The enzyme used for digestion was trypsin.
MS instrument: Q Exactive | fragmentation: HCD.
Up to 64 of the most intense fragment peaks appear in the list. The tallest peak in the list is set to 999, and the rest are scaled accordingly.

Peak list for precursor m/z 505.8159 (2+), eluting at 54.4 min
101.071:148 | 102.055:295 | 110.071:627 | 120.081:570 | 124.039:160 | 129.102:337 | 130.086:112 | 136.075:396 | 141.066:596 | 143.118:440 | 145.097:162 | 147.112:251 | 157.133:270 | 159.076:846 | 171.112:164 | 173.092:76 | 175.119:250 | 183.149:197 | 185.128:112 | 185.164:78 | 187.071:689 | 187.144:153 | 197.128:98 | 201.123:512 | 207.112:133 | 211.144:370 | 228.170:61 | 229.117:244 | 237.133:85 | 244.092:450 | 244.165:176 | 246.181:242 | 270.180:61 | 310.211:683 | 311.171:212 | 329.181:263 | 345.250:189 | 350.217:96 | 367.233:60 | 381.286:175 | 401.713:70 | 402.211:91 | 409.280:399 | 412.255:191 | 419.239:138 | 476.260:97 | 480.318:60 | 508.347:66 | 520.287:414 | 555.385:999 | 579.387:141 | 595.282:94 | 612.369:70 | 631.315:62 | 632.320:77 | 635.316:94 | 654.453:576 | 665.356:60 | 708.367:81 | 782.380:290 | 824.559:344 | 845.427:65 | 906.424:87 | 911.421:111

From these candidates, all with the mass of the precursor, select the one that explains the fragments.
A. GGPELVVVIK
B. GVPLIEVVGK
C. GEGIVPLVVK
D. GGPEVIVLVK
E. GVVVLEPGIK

C
Matching the b and y ions to the spectrum gives 1 for A, 3 for B, 8 for C, 2 for D and 1 for E.

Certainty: 99%
Peak labels:
y5: 555.385
a2: 159.076
b2: 187.071
int. IVP: 310.211
y6: 654.453
b3: 244.092
int. VPLV: 409.280
y8: 824.559
y1-18: 129.102
imm E: 102.055
y1: 147.112
y2: 246.181
y3: 345.250
y1-17: 130.086
int. GIV: 270.180
y2-18: 228.170
int. GIVP: 367.233